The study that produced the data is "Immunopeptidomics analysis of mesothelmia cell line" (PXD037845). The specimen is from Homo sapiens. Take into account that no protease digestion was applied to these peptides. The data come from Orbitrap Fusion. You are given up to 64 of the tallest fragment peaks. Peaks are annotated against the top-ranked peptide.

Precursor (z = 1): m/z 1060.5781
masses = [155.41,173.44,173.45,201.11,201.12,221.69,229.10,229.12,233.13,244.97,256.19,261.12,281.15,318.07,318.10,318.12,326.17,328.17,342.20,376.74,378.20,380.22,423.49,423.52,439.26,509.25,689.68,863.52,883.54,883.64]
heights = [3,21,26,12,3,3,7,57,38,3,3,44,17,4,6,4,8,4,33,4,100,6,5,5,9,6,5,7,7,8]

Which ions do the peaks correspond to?
281.15 y(2) +YV, 378.20 y(3) +P, 509.25 y(4) +M, 229.12 b(2) +VE, 342.20 b(3) +I, 201.12 a(2), 201.11 int PM-CO, 229.10 int PM, 233.13 int PY-CO, 261.12 int PY

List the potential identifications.
VEILPMPYV [95%]

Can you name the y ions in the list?
y2, y3 and y4.

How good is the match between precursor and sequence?
From the calculated m/z, 1060.5747, an error of +3.2 ppm follows.

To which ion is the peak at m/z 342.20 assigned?
You are looking at b(3) at m/z 342.20, which corresponds to the first 3 residues (VEI), charge 1+.

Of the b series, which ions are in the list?
b2 and b3.